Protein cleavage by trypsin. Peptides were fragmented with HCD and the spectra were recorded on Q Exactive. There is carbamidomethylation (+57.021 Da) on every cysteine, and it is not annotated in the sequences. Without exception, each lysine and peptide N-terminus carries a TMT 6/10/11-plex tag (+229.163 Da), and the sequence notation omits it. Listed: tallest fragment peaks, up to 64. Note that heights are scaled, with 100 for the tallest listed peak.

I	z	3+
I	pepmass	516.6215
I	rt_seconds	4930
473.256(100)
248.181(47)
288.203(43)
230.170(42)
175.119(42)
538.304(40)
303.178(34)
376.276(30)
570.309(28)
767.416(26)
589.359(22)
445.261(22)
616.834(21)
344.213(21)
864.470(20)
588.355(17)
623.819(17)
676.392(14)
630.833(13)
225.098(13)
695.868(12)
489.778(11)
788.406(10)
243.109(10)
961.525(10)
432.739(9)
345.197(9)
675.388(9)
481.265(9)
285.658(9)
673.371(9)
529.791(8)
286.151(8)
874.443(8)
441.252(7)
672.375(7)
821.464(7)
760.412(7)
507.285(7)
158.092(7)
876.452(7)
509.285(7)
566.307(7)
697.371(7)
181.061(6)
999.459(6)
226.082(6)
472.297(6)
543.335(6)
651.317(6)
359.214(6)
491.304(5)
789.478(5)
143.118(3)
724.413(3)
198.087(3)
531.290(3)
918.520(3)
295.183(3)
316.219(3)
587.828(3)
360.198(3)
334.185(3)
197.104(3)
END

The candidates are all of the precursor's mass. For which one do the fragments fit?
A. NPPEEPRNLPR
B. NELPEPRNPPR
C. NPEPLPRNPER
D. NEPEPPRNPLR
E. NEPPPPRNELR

E, which is NEPPPPRNELR. Matched b and y ions stand at 3 for A, 4 for B, 5 for C, 8 for D and 12 for E.

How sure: firm, 99%
Assignments: 473.256 (b2), 288.203 (y2), 230.170 (intact tag), 175.119 (y1), 538.304 (y9^2+), 570.309 (b3), 767.416 (y6-17), 445.261 (a2), 344.213 (b1), 864.470 (y7-17), 630.833 (b9^2+), 489.778 (y8^2+), 961.525 (y8-17), 432.739 (y7-17^2+), 481.265 (y8-17^2+), 529.791 (y9-17^2+), 441.252 (y7^2+), 158.092 (y1-17), 509.285 (b7^2+), 566.307 (b8^2+), 531.290 (y4), 316.219 (a1)